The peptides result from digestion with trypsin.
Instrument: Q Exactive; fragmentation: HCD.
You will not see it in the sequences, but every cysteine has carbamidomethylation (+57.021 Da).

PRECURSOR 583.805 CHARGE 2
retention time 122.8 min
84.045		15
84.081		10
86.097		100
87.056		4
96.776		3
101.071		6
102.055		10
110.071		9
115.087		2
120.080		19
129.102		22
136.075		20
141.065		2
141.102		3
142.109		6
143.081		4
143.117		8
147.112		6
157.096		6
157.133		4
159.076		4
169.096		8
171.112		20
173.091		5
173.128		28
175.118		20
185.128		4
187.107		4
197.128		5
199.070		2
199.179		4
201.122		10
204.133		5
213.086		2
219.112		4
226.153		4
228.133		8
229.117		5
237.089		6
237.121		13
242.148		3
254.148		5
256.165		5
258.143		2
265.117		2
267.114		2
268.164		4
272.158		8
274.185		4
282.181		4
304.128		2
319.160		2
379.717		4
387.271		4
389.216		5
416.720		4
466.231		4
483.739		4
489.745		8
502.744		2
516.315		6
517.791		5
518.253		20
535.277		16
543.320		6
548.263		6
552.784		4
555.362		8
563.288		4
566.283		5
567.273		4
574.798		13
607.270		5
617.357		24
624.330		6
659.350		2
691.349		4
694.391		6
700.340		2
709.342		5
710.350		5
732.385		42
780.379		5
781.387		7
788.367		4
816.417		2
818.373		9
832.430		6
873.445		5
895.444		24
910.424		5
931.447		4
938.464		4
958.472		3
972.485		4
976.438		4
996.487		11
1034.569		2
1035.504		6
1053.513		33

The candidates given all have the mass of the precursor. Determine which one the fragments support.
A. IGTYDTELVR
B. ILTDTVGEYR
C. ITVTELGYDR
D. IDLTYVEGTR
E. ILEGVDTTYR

Select A (IGTYDTELVR). The counts of b and y ions that match are 11 for A, 2 for B, 2 for C, 3 for D and 2 for E.

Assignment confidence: 0.99
Peak annotations:
84.045,immonium E-H2O
86.097,immonium L/I
102.055,immonium E
136.075,immonium Y
141.065,internal GT-H2O
143.117,a2
159.076,internal GT
171.112,b2
175.118,y1
237.121,internal TY-CO
254.148,b3-H2O
265.117,internal TY
272.158,b3
274.185,y2
387.271,y3
489.745,y8-H2O 2+
516.315,y4
518.253,y9-H2O 2+
574.798,precursor-H2O 2+
617.357,y5
732.385,y6
895.444,y7
996.487,y8
1035.504,y9-H2O
1053.513,y9